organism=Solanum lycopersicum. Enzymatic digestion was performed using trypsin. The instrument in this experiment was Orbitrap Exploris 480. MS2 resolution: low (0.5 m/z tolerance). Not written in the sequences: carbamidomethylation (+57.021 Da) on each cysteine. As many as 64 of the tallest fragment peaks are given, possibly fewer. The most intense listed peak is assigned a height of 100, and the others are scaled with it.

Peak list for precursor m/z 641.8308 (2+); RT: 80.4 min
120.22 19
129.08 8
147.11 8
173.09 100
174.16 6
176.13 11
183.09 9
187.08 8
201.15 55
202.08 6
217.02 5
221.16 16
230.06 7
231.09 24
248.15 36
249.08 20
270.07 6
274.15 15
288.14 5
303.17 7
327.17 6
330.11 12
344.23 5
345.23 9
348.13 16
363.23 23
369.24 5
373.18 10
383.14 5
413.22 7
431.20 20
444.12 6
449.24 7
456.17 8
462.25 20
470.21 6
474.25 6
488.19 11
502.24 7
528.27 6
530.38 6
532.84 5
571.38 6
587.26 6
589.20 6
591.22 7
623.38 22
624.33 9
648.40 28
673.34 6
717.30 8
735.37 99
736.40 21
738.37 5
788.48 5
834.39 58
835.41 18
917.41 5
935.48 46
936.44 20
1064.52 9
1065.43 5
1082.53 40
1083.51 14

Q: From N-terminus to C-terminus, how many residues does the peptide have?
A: Length: 12 residues.

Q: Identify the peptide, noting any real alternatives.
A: SLFTVSGEVDTK
Match confidence: 0.99
Could also be: none in contention

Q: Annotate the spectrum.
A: 147.11: y1; 248.15: y2; 363.23: y3; 462.25: y4; 591.22: y5; 648.40: y6; 735.37: y7; 834.39: y8; 935.48: y9; 1082.53: y10; 201.15: b2; 348.13: b3; 449.24: b4; 129.08: y1-H2O; 230.06: y2-H2O; 231.09: y2-NH3; 345.23: y3-H2O; 717.30: y7-H2O; 917.41: y9-H2O; 1064.52: y10-H2O; 183.09: b2-H2O; 330.11: b3-H2O; 431.20: b4-H2O; 530.38: b5-H2O; 173.09: a2; 120.22: immonium F; 736.40: y7 13C; 835.41: y8 13C; 936.44: y9 13C; 1083.51: y10 13C

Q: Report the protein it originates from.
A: Voltage-dependent anion-selective channel protein (LOC101264394, A0A3Q7FLI5), residues 249 to 260.

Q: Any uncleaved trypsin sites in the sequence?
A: None.

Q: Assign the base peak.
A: What appears at m/z 173.09 is a2, namely the first 2 residues (SL), charge 1+, minus CO.

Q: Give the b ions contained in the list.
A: b2, b3 and b4.